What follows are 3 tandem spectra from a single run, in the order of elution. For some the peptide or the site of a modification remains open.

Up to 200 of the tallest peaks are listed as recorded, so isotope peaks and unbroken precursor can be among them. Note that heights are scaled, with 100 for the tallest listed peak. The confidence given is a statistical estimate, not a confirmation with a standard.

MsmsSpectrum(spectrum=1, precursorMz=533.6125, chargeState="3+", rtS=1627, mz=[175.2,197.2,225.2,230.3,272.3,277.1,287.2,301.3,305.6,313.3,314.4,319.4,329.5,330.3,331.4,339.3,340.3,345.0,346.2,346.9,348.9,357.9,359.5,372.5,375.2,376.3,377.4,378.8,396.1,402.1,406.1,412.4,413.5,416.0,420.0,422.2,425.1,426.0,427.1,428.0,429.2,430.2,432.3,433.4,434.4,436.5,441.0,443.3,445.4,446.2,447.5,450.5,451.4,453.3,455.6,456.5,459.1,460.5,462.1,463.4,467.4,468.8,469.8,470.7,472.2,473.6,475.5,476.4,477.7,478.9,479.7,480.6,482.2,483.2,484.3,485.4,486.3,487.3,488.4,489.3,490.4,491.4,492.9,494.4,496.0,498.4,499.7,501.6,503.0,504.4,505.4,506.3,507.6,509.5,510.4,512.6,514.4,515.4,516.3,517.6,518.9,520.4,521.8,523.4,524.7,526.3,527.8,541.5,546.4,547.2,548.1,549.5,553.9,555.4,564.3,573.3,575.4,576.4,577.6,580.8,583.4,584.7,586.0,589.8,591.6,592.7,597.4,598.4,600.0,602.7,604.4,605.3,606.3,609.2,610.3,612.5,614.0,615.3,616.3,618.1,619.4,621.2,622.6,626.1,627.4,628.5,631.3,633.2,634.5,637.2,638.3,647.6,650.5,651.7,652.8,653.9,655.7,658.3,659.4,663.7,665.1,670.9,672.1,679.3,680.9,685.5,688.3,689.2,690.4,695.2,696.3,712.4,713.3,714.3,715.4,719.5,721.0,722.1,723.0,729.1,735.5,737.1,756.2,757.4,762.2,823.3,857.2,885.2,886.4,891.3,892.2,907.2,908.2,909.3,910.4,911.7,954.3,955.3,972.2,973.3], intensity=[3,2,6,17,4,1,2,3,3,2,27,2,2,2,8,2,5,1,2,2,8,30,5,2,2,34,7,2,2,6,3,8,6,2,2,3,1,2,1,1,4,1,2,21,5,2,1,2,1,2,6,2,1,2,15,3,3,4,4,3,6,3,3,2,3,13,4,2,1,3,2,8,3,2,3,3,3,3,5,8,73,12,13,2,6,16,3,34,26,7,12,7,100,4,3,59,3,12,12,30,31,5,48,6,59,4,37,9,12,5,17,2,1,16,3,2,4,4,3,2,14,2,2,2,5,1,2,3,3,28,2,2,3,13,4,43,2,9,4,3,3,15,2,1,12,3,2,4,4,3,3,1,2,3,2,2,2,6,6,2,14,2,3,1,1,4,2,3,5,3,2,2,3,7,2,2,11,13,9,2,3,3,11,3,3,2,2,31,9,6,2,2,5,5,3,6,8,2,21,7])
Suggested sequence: [TMT6plex]-ESYFESHNK[TMT6plex], 0.99
Mass error: +0.9 ppm; Cleavages seen: 8 of 8; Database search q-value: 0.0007; Order not shown by the fragments: none
Peak assignments: y2 at 490.4; b8++ at 612.5; precursor-H2O+++ at 527.8; y1 at 376.3; b5 at 885.2; y4++ at 357.9; b6 at 972.2; b7++ at 555.4; y8++ at 621.2; b3 at 609.2; y3 at 627.4; b7-H2O++ at 546.4; y2 isotope at 491.4; b4 at 756.2; b5 isotope at 886.4; y4 at 714.3; b6 isotope at 973.3; y1 isotope at 377.4; y3 isotope at 628.5; y4 isotope at 715.4; b2 at 446.2

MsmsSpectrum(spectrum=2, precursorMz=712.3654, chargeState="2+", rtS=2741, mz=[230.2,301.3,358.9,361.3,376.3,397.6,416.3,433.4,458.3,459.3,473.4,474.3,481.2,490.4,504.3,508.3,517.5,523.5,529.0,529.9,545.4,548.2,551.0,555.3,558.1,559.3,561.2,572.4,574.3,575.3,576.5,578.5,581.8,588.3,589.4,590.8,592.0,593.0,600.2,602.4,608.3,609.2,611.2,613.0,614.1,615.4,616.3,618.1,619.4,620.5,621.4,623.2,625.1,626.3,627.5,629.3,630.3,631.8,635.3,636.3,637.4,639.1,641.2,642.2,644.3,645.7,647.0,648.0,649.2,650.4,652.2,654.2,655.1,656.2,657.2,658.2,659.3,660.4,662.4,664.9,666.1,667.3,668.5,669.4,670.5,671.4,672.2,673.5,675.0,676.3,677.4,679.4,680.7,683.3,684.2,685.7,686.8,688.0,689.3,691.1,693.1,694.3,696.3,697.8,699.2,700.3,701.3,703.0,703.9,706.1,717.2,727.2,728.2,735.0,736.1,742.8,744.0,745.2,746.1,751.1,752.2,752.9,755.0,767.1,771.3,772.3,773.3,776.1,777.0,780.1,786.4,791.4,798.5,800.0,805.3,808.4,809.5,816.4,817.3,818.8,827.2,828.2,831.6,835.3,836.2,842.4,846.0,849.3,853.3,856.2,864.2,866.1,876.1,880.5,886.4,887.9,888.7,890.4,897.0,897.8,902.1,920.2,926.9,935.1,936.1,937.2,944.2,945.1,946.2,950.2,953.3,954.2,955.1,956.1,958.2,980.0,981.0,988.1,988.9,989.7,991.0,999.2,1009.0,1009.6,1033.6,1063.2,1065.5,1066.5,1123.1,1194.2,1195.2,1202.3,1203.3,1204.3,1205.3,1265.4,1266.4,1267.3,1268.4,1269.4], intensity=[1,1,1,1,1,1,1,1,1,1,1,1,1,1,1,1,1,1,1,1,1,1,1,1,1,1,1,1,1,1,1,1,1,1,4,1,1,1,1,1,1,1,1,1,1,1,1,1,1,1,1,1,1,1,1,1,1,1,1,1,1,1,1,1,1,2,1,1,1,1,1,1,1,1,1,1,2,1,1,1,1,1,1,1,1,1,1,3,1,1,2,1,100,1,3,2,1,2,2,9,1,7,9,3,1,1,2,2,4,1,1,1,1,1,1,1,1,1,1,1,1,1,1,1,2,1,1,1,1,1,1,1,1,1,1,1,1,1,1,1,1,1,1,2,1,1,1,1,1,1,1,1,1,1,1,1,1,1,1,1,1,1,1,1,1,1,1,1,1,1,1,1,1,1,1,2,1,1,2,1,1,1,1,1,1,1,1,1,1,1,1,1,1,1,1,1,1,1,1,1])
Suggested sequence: [TMT6plex]-MIDM[Oxidation]LAANSGR, 0.60
Peak assignments: b3 at 589.4

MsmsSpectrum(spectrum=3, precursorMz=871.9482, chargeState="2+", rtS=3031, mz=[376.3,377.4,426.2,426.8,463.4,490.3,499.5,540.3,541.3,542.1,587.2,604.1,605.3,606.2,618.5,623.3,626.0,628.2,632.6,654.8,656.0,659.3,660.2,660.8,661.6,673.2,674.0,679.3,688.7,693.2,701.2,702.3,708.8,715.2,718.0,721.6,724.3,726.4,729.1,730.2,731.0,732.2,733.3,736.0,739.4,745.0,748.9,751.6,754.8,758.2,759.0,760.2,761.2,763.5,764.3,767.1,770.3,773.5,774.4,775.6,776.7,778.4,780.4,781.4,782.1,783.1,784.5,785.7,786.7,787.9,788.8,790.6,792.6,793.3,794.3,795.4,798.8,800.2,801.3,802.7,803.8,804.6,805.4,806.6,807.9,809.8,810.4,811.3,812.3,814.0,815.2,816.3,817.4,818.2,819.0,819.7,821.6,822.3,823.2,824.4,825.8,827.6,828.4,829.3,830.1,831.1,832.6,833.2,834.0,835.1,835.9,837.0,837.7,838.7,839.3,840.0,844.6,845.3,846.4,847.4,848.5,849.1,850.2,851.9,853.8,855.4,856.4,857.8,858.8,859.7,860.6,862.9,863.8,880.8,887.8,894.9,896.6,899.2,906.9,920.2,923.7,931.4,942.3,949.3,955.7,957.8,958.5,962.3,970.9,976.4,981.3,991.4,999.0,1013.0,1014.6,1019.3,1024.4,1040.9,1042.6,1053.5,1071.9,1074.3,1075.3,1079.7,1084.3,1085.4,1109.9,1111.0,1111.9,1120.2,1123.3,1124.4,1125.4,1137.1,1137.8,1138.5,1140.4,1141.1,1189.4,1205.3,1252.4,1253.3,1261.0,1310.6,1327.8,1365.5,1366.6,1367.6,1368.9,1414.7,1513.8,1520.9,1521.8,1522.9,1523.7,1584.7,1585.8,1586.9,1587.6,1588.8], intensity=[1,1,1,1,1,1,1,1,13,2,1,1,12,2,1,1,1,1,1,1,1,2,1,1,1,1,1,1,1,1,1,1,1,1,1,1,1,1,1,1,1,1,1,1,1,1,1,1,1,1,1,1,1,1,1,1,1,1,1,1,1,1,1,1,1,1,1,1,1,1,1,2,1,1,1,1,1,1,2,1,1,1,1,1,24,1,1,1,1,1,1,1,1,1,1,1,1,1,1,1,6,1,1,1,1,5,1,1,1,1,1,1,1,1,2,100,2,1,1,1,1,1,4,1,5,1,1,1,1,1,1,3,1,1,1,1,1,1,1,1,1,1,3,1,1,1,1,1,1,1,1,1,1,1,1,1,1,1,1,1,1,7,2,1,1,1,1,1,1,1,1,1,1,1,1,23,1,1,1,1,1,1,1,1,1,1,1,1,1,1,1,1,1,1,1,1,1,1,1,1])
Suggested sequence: [TMT6plex]-M[Oxidation]LDPGLM[Oxidation]TC[Carbamidomethyl]SK[TMT6plex], 0.60
Peak assignments: y8 at 1138.5; b3 at 605.3; precursor-H2O++ at 862.9; b3 isotope at 606.2

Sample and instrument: Sample: Homo sapiens. The study tests whether modulating Wnt signalling (WNT3A, WNT4, WNT5A, WNT5B, WNT5A plus WNT5B, or the tankyrase inhibitor G007-LK) helps hiPSC-derived stage 7 insulin-producing cells mature toward adult human islets. Cells from three hiPSC lines at stages S6, S7 day 7, S7 day 14 and Wnt-modulated S7 cells, together with pooled adult human islets, were compared by TMT 11-plex global proteomics. Each LC-MS run is one basic-pH fraction of a multiplexed pool, so each run holds all conditions. Cells and islets lysed, FASP digestion, TMT 11-plex labelling, offline basic pH reversed-phase fractionation into 12 fractions; nanoLC (Accucore C18, 2.5 h gradient) on Orbitrap Fusion with multi-notch SPS-MS3 quantification. Experimental condition: run type: fraction series; material: hiPSC-derived pancreatic endocrine cells and adult pancreatic islets (mixed in TMT pool); extract: basic pH reversed-phase peptide fraction. Enzyme used for proteolysis: trypsin. Instrument: Orbitrap Fusion (fragmentation by CID). Fragment tolerance: 0.5 m/z.